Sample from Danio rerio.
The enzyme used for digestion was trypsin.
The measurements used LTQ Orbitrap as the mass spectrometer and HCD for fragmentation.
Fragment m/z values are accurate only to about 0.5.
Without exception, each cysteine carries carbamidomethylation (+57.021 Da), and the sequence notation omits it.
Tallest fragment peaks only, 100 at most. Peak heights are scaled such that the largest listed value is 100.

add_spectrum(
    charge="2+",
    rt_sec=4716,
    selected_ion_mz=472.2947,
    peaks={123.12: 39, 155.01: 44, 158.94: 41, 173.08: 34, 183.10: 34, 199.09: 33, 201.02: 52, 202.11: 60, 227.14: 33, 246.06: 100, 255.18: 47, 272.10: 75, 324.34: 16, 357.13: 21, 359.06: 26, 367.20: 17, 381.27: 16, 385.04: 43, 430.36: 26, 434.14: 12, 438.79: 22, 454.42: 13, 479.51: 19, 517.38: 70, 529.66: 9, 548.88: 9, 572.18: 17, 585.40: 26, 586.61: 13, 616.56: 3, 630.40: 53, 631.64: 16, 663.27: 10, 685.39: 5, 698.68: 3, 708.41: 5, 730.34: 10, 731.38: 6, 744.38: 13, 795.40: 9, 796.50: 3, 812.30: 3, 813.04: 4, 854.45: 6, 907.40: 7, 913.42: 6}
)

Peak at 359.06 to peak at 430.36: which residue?
The two peaks differ by 71.30; this matches alanine (A), residue mass 71.04.

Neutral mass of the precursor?
It comes to 942.575 Da, via (m/z − 1.00728) × 2.

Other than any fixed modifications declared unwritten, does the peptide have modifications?
No modifications to list.

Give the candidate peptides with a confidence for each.
EALISALVK (0.99)

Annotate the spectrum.
  246.06 y2
  517.38 y5
  630.40 y6
  201.02 b2
  173.08 a2
  183.10 b2-18
  430.36 y4
  585.40 b6
  359.06 y3

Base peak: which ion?
The signal at m/z 246.06 corresponds to y2, namely the last 2 residues (VK), charge 1+.

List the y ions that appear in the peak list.
y2, y3, y4, y5 and y6.